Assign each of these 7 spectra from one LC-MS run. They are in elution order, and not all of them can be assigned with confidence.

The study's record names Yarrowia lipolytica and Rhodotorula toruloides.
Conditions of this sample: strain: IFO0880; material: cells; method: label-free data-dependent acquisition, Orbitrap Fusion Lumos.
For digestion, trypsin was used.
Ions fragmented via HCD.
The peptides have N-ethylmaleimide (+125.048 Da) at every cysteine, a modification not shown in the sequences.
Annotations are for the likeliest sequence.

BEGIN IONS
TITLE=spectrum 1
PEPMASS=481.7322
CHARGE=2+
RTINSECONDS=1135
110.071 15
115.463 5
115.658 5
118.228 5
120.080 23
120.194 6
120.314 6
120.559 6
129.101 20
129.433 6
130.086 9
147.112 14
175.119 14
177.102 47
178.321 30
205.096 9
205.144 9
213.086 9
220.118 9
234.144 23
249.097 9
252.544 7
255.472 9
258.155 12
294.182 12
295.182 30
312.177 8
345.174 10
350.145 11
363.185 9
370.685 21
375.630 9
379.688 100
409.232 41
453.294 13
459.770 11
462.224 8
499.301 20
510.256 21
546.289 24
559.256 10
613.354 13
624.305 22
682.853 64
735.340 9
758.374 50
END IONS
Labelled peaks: 175.119 is y1, 312.177 is y2, 409.232 is y3, 546.289 is y4, 758.374 is y6, 379.688 is y6++, 205.096 is b2, 370.685 is y6-H2O++, 177.102 is a2, 213.086 is PD internal, 350.145 is PDH internal, 110.071 is immonium H, 120.080 is immonium F
Peptide: GFPDHPHR (98%)
Modified residues: none
Elemental formula: C43H59N15O11
Precursor mass error: -2.1 ppm

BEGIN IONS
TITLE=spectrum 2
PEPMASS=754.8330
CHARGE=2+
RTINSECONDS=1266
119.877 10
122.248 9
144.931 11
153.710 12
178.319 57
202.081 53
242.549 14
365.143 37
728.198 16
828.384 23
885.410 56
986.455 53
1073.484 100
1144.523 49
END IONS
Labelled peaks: 828.384 is y7, 885.410 is y8, 986.455 is y9, 1073.484 is y10, 1144.523 is y11, 202.081 is b2, 365.143 is b3
Peptide: SNYASTGTSSTNYR (90%)
Modified residues: none
Elemental formula: C61H93N19O26
Precursor mass error: -1.6 ppm

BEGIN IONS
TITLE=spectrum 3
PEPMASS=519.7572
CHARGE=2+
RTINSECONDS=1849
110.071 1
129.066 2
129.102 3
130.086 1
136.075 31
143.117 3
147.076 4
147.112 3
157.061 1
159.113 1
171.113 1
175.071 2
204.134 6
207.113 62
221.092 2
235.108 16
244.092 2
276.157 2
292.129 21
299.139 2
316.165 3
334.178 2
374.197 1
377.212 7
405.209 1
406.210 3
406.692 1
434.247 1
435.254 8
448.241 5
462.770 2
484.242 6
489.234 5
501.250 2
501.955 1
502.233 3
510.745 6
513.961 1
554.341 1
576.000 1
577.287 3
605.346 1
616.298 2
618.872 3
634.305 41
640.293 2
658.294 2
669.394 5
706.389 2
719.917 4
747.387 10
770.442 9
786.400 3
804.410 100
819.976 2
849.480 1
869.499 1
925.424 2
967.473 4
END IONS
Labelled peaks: 147.112 is y1, 276.157 is y2, 448.241 is y4, 577.287 is y5, 634.305 is y6, 747.387 is y7, 374.197 is y7++, 804.410 is y8, 967.473 is y9, 484.242 is y9++, 235.108 is b2, 292.129 is b3, 405.209 is b4, 129.102 is y1-H2O, 130.086 is y1-NH3, 616.298 is y6-H2O, 786.400 is y8-H2O, 207.113 is a2, 143.117 is GL-CO internal, 171.113 is GL internal, 221.092 is YG internal, 334.178 is YGL internal, 136.075 is immonium Y
Peptide: AYGLGEATEK (99%)
Modified residues: none
Elemental formula: C45H71N11O17
Precursor mass error: -3.0 ppm

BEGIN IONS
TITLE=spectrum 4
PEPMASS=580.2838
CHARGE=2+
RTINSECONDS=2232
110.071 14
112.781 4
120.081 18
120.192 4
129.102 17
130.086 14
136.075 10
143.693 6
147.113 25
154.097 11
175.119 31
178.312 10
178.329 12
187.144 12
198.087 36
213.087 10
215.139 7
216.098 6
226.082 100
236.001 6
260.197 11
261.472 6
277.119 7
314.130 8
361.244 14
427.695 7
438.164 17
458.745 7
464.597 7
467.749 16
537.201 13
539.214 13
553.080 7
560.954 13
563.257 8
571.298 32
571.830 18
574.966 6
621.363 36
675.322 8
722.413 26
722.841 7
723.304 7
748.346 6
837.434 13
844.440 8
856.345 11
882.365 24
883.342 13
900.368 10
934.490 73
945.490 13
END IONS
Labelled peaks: 147.113 is y1, 260.197 is y2, 361.244 is y3, 621.363 is y5, 722.413 is y6, 837.434 is y7, 934.490 is y8, 467.749 is y8++, 226.082 is b2, 438.164 is b4, 539.214 is b5, 900.368 is b8, 129.102 is y1-H2O, 130.086 is y1-NH3, 458.745 is y8-H2O++, 882.365 is b8-H2O, 883.342 is b8-NH3, 198.087 is a2, 187.144 is TL-CO internal, 213.087 is PD internal, 215.139 is TL internal, 136.075 is immonium Y
Peptide: QD(-h2o)PDTPYTLK (90%)
Modified residues: dehydration on D2
Elemental formula: C52H78N12O18
Precursor mass error: -2.3 ppm

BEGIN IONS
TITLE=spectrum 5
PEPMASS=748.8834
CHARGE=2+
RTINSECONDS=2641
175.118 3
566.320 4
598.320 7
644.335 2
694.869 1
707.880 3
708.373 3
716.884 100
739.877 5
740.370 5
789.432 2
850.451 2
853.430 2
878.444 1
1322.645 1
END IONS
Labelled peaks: 175.118 is y1, 853.430 is y7, 598.320 is y10++, 644.335 is b6, 878.444 is b8, 1322.645 is b12, 789.432 is y7-CH4SO, 566.320 is y10-CH4SO++, 850.451 is a8, 716.884 is precursor-CH4SO++, 739.877 is precursor-H2O++, 740.370 is precursor-NH3++
Peptide: VSDVSRPHPM(ox)TVR (85%)
Modified residues: oxidation on M10
Elemental formula: C62H105N21O20S
Precursor mass error: -2.9 ppm

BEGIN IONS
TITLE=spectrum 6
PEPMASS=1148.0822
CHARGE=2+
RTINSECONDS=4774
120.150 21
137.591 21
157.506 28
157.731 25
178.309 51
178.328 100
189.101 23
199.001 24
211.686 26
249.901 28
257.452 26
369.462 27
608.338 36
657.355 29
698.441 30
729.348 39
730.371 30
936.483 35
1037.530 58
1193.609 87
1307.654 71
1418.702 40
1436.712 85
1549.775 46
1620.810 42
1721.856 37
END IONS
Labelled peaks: 608.338 is y5, 936.483 is y8, 1037.530 is y9, 1193.609 is y11, 1307.654 is y12, 1436.712 is y13, 1549.775 is y14, 1620.810 is y15, 1721.856 is y16, 1418.702 is y13-H2O, 729.348 is b7-NH3
Peptide: FLANQTAIQ(deam)NGVTDNVFNSIK (80%) / FLANQTAIQN(deam)GVTDNVFNSIK (10%)

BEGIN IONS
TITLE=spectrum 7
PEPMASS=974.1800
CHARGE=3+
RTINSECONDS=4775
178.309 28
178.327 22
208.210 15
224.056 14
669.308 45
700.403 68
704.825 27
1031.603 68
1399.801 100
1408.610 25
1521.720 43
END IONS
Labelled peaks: 1031.603 is y9, 1399.801 is y13, 700.403 is y13++, 669.308 is b13++, 704.825 is b14++, 1521.720 is b15
Peptide: DATPNTHVAPFDAALPGTLPTLHPTPLR (60%)